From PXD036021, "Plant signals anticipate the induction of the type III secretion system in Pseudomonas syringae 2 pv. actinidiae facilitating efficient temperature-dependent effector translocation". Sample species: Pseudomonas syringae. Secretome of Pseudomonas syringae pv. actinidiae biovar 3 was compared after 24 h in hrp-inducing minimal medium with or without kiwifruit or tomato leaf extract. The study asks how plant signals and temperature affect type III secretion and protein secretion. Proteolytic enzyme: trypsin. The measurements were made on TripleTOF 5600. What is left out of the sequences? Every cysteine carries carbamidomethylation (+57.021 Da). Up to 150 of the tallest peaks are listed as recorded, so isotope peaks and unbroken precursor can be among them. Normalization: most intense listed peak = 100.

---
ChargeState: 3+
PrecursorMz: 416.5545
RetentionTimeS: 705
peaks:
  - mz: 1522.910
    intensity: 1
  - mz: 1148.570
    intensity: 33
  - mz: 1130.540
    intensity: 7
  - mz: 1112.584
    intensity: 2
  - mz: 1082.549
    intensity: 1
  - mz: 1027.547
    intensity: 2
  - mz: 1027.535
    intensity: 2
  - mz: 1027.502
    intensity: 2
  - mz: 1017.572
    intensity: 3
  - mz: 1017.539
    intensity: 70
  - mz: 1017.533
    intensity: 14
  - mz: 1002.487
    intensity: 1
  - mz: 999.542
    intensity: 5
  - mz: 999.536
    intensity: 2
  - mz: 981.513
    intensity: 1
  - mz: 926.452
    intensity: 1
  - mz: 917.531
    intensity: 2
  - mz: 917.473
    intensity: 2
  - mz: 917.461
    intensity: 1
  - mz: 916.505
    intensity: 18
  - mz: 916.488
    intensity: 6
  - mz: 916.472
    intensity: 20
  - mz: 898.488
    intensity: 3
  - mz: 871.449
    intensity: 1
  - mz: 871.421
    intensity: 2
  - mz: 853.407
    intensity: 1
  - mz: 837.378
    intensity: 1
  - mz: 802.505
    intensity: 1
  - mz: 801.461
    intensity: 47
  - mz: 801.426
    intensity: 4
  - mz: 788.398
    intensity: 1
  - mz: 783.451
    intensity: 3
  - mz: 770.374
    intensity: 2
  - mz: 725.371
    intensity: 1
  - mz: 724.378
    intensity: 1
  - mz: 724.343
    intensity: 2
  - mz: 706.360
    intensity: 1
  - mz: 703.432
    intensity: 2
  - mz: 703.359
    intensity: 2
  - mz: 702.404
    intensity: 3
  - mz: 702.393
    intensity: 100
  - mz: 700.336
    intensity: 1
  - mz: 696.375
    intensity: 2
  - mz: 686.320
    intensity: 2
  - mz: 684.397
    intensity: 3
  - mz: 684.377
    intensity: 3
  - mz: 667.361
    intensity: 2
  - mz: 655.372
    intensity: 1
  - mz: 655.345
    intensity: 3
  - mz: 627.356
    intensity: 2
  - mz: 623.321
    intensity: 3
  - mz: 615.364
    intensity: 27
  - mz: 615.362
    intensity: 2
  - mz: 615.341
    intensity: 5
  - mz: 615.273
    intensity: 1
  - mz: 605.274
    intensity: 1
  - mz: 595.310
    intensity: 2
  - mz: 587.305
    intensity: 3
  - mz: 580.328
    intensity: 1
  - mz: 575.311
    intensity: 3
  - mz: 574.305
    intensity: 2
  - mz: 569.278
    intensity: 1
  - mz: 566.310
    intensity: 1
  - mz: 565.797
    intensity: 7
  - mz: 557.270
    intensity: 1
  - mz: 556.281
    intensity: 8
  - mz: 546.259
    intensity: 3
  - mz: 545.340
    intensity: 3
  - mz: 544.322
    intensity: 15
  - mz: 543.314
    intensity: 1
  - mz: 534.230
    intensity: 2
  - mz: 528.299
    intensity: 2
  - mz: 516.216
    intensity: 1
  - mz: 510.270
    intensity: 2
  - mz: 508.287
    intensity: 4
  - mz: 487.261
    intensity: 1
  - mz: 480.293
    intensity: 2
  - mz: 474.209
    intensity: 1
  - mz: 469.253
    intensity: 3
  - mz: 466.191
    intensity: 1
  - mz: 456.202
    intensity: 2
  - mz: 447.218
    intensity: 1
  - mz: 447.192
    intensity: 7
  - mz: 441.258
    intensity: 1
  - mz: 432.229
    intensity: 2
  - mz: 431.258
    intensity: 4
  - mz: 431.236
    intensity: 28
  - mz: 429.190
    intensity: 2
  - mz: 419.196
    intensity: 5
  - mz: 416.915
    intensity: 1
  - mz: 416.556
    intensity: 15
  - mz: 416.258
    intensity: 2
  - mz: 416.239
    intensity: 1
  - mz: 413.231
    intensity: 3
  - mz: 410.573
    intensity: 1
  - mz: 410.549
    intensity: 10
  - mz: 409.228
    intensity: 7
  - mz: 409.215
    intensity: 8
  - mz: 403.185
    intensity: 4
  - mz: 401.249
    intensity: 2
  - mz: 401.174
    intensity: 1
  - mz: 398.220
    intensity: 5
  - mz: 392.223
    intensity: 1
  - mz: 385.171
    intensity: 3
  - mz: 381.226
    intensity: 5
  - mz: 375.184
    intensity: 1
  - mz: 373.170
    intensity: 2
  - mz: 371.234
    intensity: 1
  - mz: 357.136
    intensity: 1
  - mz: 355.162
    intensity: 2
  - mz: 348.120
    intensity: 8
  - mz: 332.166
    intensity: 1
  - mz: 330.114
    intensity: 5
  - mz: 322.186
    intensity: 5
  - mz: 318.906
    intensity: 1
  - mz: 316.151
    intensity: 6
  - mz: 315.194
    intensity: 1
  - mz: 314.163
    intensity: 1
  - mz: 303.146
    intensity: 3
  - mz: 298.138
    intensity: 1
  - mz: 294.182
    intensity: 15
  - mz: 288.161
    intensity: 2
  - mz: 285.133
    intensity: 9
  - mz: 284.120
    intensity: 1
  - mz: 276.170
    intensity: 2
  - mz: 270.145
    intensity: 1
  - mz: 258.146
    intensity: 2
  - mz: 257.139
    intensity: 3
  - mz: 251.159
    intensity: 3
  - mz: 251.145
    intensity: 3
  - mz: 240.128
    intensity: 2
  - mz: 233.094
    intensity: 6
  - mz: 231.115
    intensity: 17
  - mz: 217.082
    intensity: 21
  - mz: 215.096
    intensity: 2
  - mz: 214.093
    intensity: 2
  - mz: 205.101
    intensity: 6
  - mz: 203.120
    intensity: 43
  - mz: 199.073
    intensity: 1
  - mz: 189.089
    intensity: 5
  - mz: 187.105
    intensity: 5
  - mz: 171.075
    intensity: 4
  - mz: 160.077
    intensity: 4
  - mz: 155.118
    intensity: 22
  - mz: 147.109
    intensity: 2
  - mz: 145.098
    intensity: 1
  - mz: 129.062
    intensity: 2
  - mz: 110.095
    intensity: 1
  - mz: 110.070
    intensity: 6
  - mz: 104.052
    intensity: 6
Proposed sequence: VMTDVSALHFK
Confidence: 99%
Mods: none
Molecular formula: C56H90N14O16S
Monoisotopic mass: 1246.6380 Da
Backbone bonds with an ion: 9 of 10
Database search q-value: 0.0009
Protein match: Cupin-like domain protein (YA0595_01850, A0AAW4DUV5)
Protein's organism: Pseudomonas syringae
Residues whose order the peaks leave open: F10-K11
Assigned peaks: y6 = 702.393 | y9 = 1017.539 | y7 = 801.461 | a2 = 203.120 | y10 = 1148.570 | y3 = 431.236 | int TD = 217.082 | b2 = 231.115 | y2 = 294.182 | y4 = 544.322 | precursor 3+ = 416.556 | precursor-H2O 3+ = 410.549 | int HF = 285.133 | int MTD = 348.120 | y10-H2O 2+ = 565.797 | b4 = 447.192 | int TDV = 316.151 | int MT-CO = 205.101 | int MT = 233.094 | y8 = 916.488 | immonium M = 104.052 | immonium H = 110.070 | int LHF = 398.220 | int ALH = 322.186 | int MTD-H2O = 330.114 | a4 = 419.196 | int TD-CO = 189.089 | int TDVS = 403.185 | int HF-CO = 257.139 | y7-H2O = 783.451 | b5 = 546.259 | y6-H2O = 684.377 | y3-H2O = 413.231 | y8-H2O = 898.488 | int ALHF = 469.253 | y2-H2O = 276.170 | int DVSA = 373.170 | y9-H2O = 999.536 | b7-H2O = 686.320 | int VSA = 258.146 | y5 = 615.362 | b6-H2O = 615.273 | b3 = 332.166 | int TDV-H2O = 298.138 | int TD-H2O = 199.073 | y7-H2O 2+ = 392.223